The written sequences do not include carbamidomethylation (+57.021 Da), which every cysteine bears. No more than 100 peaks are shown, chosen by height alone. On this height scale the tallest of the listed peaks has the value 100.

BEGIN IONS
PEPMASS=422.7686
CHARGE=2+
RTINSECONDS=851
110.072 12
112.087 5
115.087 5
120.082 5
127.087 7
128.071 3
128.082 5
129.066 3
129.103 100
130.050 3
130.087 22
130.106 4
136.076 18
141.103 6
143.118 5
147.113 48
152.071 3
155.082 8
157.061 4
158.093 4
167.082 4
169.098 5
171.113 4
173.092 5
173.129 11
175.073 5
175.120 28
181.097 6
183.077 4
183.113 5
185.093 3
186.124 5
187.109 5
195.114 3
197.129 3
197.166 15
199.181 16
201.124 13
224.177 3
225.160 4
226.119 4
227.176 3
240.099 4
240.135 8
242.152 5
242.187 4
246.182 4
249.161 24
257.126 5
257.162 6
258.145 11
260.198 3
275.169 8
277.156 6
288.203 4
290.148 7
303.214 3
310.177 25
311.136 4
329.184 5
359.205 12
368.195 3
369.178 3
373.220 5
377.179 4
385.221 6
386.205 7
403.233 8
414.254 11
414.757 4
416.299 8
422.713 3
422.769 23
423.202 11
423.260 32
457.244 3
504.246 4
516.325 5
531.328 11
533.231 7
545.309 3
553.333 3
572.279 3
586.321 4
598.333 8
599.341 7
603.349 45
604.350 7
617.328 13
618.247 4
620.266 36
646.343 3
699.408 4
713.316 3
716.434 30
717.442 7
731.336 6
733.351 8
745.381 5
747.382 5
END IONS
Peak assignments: y1+ at 147.113, y2+ at 275.169, y3+ at 403.233, y5+ at 603.349, y6+ at 716.434, b2+ at 242.187, y1-H2O+ at 129.103, y1-NH3+ at 130.087, y2-H2O+ at 257.162, y2-NH3+ at 258.145, y3-H2O+ at 385.221, y3-NH3+ at 386.205, y5-NH3+ at 586.321, y6-NH3+ at 699.408, b2-H2O+ at 224.177, b2-NH3+ at 225.160, b5-NH3+ at 553.333, precursor-NH3++ at 414.254, precursor++ at 422.769, internal-ISQ at 329.184, internal-ISQQ at 457.244, y1-H2O+ isotope at 130.106, precursor-NH3++ isotope at 414.757, y5+ isotope at 604.350, y6+ isotope at 717.442
Top candidate: KLISQQK (75%) / KLLSEVR (20%)
Precursor neutral mass: 843.523 Da

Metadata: The specimen is from Homo sapiens. The protease used was trypsin. Fragmentation: HCD; instrument: Q Exactive.